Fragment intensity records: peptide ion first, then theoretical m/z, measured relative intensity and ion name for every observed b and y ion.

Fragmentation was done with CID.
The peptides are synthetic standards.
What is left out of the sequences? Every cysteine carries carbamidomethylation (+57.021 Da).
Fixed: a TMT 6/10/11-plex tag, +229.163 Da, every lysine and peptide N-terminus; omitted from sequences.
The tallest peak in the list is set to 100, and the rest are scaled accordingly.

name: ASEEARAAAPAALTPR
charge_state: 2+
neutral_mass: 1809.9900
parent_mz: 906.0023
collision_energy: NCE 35
mzs: [272.172, 301.207, 373.219, 388.239, 434.256, 486.303, 517.282, 543.791, 547.825, 557.341, 583.344, 592.317, 627.836, 628.378, 646.325, 647.865, 663.354, 712.386, 717.362, 719.896, 725.430, 755.902, 770.420, 796.468, 818.946, 867.505, 873.463, 938.542, 944.500, 1015.537, 1086.574, 1094.643, 1165.680, 1254.664, 1294.723, 1325.701, 1438.785, 1510.797, 1539.833, 1636.886]
intensities: [2, 2, 1, 2, 1, 2, 6, 4, 3, 2, 16, 2, 1, 4, 14, 15, 11, 1, 4, 11, 13, 7, 19, 67, 10, 12, 100, 14, 2, 4, 8, 1, 9, 2, 3, 2, 6, 1, 10, 4]
label: ["y2", "b1", "y3", "b2", "y9^2", "y4", "b3", "b9^2", "y11^2", "y5", "y12^2", "b10^2", "b11^2", "y6", "b4", "y13^2", "b12^2", "y14^2", "b5", "b13^2", "y7", "y15^2", "b14^2", "y8", "b15^2", "y9", "b6", "y10", "b7", "b8", "b9", "y11", "y12", "b11", "y13", "b12", "b13", "y15", "b14", "b15"]

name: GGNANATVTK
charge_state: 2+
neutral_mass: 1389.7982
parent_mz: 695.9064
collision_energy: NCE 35
mzs: [287.192, 344.213, 374.742, 376.276, 431.763, 458.256, 467.282, 477.323, 529.293, 552.814, 576.392, 643.336, 677.440, 714.373, 748.477, 815.421, 862.520, 914.489, 933.557, 1015.537, 1047.600, 1104.621]
intensities: [7, 9, 4, 87, 2, 19, 3, 63, 10, 2, 31, 45, 100, 25, 21, 30, 18, 31, 20, 38, 9, 8]
label: ["b1", "b2", "y5^2", "y1", "y6^2", "b3", "y7^2", "y2", "b4", "y9^2", "y3", "b5", "y4", "b6", "y5", "b7", "y6", "b8", "y7", "b9", "y8", "y9"]

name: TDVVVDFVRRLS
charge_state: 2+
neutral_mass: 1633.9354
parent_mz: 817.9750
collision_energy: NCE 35
mzs: [331.218, 375.235, 389.240, 446.245, 446.754, 496.288, 531.336, 545.313, 545.822, 595.356, 630.405, 644.382, 652.870, 708.912, 743.450, 765.454, 777.473, 858.477, 892.500, 991.568, 1005.545, 1090.637, 1104.614, 1189.705, 1260.715, 1304.732]
intensities: [2, 3, 4, 36, 5, 2, 5, 15, 2, 39, 7, 17, 6, 38, 23, 49, 90, 100, 3, 2, 2, 4, 2, 17, 5, 2]
label: ["b1", "y3", "y6^2", "b2", "y7^2", "y8^2", "y4", "b3", "y9^2", "y10^2", "y5", "b4", "y11^2", "b10^2", "b5", "b11^2", "y6", "b6", "y7", "y8", "b7", "y9", "b8", "y10", "b9", "y11"]

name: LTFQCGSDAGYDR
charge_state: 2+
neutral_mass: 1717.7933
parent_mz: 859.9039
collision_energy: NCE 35
mzs: [343.254, 444.302, 510.231, 564.722, 581.268, 591.370, 696.295, 719.429, 783.327, 840.348, 879.460, 936.481, 1000.379, 1023.513, 1128.438, 1138.540, 1209.577, 1266.599, 1275.506, 1376.554, 1429.662, 1544.689]
intensities: [10, 9, 3, 4, 94, 8, 3, 16, 2, 9, 6, 4, 10, 5, 5, 100, 9, 5, 11, 25, 3, 32]
label: ["b1", "b2", "y4", "y10^2", "y5", "b3", "y6", "b4", "y7", "y8", "b5", "b6", "y9", "b7", "y10", "b8", "b9", "b10", "y11", "y12", "b11", "b12"]

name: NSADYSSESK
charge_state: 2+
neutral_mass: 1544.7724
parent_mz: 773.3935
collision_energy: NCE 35
mzs: [344.213, 376.276, 463.308, 502.282, 522.756, 592.350, 617.309, 679.382, 766.414, 780.373, 867.405, 929.478, 954.437, 1044.505, 1083.479, 1115.542, 1170.511, 1202.574]
intensities: [7, 8, 30, 4, 3, 9, 100, 18, 4, 6, 13, 92, 6, 17, 9, 4, 5, 9]
label: ["b1", "y1", "y2", "b3", "y7^2", "y3", "b4", "y4", "y5", "b5", "b6", "y6", "b7", "y7", "b8", "y8", "b9", "y9"]

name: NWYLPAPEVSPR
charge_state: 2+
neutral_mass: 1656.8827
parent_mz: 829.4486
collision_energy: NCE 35
mzs: [272.172, 342.687, 344.213, 359.204, 458.272, 530.292, 684.367, 693.356, 755.405, 806.440, 852.457, 903.493, 965.541, 974.530, 1128.605, 1200.625, 1299.693, 1314.684, 1386.725, 1483.778]
intensities: [2, 1, 17, 3, 25, 26, 13, 61, 6, 76, 100, 3, 30, 16, 27, 15, 5, 15, 5, 2]
label: ["y2", "y6^2", "b1", "y3", "y4", "b2", "y6", "b3", "y7", "b4", "y8", "b5", "y9", "b6", "y10", "b8", "b9", "y11", "b10", "b11"]

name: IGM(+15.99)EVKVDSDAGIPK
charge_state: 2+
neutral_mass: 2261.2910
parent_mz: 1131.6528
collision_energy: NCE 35
mzs: [473.328, 714.471, 895.492, 916.530, 1031.557, 1231.748, 1346.775, 1487.883, 1548.834, 1789.977]
intensities: [100, 56, 12, 44, 6, 6, 38, 6, 50, 62]
label: ["y2", "y5", "b13^2", "y7", "y8", "b7", "b8", "y10", "b10", "b13"]

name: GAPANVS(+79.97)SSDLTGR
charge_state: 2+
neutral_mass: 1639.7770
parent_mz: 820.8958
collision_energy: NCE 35
mzs: [232.140, 287.192, 333.188, 358.229, 368.185, 446.272, 501.219, 526.319, 558.240, 561.299, 593.759, 640.362, 642.285, 648.331, 677.804, 735.363, 739.430, 902.362, 906.428, 1001.430, 1080.492, 1115.473, 1186.510, 1195.519, 1283.563, 1308.603, 1354.600, 1466.673]
intensities: [2, 8, 7, 56, 2, 87, 1, 18, 3, 15, 7, 30, 10, 25, 10, 100, 48, 16, 3, 11, 8, 13, 24, 37, 35, 6, 2, 4]
label: ["y2", "b1", "y3", "b2", "y7^2", "y4", "y9^2", "b4", "y10^2", "y5", "y11^2", "b5", "y12^2", "y6", "y13^2", "y7", "b6", "y8", "b7", "y9", "b9", "y10", "y11", "b10", "y12", "b11", "y13", "b13"]

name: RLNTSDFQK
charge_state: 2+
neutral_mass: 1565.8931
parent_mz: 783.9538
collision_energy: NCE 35
mzs: [376.276, 386.271, 458.756, 499.355, 504.334, 534.780, 596.320, 613.398, 651.403, 714.446, 766.430, 801.478, 853.462, 916.505, 954.509, 1063.573, 1068.552, 1181.636, 1191.632]
intensities: [17, 7, 1, 2, 4, 2, 3, 3, 98, 2, 22, 2, 3, 100, 4, 3, 7, 11, 9]
label: ["y1", "b1", "b6^2", "b2", "y2", "y7^2", "b8^2", "b3", "y3", "b4", "y4", "b5", "y5", "b6", "y6", "b7", "y7", "y8", "b8"]

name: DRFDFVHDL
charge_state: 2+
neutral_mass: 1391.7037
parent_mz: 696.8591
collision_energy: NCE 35
mzs: [345.197, 382.200, 384.188, 455.735, 483.256, 501.298, 505.269, 524.764, 573.798, 630.325, 631.312, 648.367, 763.394, 910.462, 1009.530, 1048.521]
intensities: [2, 3, 6, 2, 1, 2, 3, 1, 18, 18, 100, 4, 14, 3, 9, 3]
label: ["b1", "b4^2", "y3", "b5^2", "y4", "b2", "b6^2", "y8^2", "b7^2", "y5", "b8^2", "b3", "b4", "b5", "b6", "y8"]

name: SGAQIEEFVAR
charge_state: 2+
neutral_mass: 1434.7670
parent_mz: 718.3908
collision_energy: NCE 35
mzs: [246.156, 317.202, 345.224, 374.224, 375.693, 445.261, 492.293, 531.783, 573.319, 621.336, 686.403, 750.378, 815.446, 863.462, 944.489, 991.521, 1062.558, 1091.557, 1119.579, 1190.625, 1261.663]
intensities: [5, 20, 8, 21, 3, 31, 95, 2, 100, 79, 72, 23, 79, 20, 84, 10, 7, 21, 16, 16, 13]
label: ["y2", "b1", "y3", "b2", "y6^2", "b3", "y4", "y9^2", "b4", "y5", "b5", "y6", "b6", "y7", "b7", "y8", "y9", "b8", "y10", "b9", "b10"]

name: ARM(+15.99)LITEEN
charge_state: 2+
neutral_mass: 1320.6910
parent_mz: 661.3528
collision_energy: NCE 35
mzs: [530.805, 595.326, 604.344, 830.512]
intensities: [50, 100, 83, 17]
label: ["b7^2", "b8^2", "b3", "b5"]

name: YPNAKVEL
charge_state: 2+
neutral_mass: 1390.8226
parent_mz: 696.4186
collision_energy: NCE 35
mzs: [393.234, 490.286, 500.305, 516.816, 566.350, 604.329, 630.871, 675.366, 717.471, 788.508, 902.551, 999.604]
intensities: [52, 1, 7, 15, 30, 3, 77, 10, 4, 4, 3, 100]
label: ["b1", "b2", "y7^2", "b5^2", "b6^2", "b3", "b7^2", "b4", "y4", "y5", "y6", "y7"]